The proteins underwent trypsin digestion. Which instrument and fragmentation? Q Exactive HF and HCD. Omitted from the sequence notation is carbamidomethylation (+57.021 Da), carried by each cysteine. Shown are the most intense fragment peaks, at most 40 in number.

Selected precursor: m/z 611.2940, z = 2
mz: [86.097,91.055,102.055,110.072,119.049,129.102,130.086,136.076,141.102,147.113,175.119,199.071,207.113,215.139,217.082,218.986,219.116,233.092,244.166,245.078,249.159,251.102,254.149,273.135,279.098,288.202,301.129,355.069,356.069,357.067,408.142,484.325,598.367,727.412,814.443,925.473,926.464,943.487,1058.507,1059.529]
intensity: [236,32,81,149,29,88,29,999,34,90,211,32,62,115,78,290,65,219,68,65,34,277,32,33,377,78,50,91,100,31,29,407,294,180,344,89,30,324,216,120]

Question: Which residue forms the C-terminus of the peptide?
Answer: R (arginine).

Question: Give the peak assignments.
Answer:
- 86.097: immonium L/I
- 102.055: immonium E
- 136.076: immonium Y
- 175.119: y1+
- 199.071: internal-ES-H2O
- 217.082: internal-ES
- 245.078: internal-DE
- 251.102: a2+
- 279.098: b2+
- 288.202: y2+
- 408.142: b3+
- 484.325: y4+
- 598.367: y5+
- 727.412: y6+
- 814.443: y7+
- 925.473: y8-H2O+
- 926.464: y8-NH3+
- 943.487: y8+
- 1058.507: y9+

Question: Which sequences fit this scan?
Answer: YDESENPVIR
Reliability: 99%

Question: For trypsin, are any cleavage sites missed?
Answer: No site was missed.

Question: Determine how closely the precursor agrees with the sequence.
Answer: The theoretical m/z is 611.2909, which gives an error of +5.0 ppm.

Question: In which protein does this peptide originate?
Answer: Mitochondrial import inner membrane translocase subunit TIM44 (CG11779-RA, H5V8E8), residues 293 to 302; it is shared, with other genes numbering 3.